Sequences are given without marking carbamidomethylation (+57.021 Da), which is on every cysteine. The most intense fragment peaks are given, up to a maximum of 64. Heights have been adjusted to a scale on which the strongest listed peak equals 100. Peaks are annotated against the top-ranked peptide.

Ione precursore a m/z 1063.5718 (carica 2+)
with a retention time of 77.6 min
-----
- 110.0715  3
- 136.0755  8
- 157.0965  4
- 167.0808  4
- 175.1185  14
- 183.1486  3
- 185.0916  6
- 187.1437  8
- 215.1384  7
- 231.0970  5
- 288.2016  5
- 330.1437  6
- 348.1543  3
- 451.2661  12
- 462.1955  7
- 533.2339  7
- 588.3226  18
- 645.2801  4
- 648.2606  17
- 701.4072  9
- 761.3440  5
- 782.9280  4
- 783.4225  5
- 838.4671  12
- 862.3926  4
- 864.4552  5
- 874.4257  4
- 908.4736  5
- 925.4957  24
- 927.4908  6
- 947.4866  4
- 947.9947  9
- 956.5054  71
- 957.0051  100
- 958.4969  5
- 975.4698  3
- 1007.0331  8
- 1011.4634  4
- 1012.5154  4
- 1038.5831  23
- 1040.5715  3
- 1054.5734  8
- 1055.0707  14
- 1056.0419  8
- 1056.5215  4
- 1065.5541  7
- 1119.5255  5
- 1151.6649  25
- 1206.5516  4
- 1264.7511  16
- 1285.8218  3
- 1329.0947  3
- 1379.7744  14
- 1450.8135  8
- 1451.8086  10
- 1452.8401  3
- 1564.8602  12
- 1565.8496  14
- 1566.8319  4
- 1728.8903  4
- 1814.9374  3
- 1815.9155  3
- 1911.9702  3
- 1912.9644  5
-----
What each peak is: 175.1185 y1, 288.2016 y2, 451.2661 y3, 588.3226 y4, 701.4072 y5, 838.4671 y6, 925.4957 y7, 1038.5831 y8, 1151.6649 y9, 1264.7511 y10, 1379.7744 y11, 1450.8135 y12, 1564.8602 y13, 782.9280 y13^2, 864.4552 y14^2, 1814.9374 y15, 956.5054 y16^2, 1007.0331 y17^2, 215.1384 b2, 862.3926 b8, 975.4698 b9, 908.4736 y7-NH3, 947.9947 y16-NH3^2, 187.1437 a2, 947.4866 a9, 1054.5734 parent-H2O^2, 157.0965 int. PS-CO, 167.0808 int. PS-H2O, 185.0916 int. PS, 330.1437 int. PSY-H2O, 348.1543 int. PSY, 462.1955 int. PSYN, 533.2339 int. PSYNA, 648.2606 int. PSYNAD, 110.0715 Imm-H, 136.0755 Imm-Y, 783.4225 y13^2 isotope, 957.0051 y16^2 isotope, 1055.0707 parent-H2O^2 isotope, 1451.8086 y12 isotope
Putative peptide: LTPSYNADILLSHLHYLR - confident
Modified residues: none | Calculated monoisotopic mass: 2125.1320 Da | Precursor mass error: -1.4 ppm | Explained intensity: 82% | Protein match: Transcriptional regulator ERG (ERG, P11308) | Protein positions: 179-196 | Species: Homo sapiens | Order not shown by the fragments: none

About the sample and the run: Taxon: Homo sapiens. Experimental condition: extract: whole proteome; method: triplex SILAC (light/medium/heavy), basic reversed-phase fractionation, Q Exactive; silac mix: light lenalidomide 1 uM, medium lenalidomide 10 uM, heavy DMSO; fraction: 06. Proteins were subjected to digestion with trypsin. Peptide fragmentation: HCD.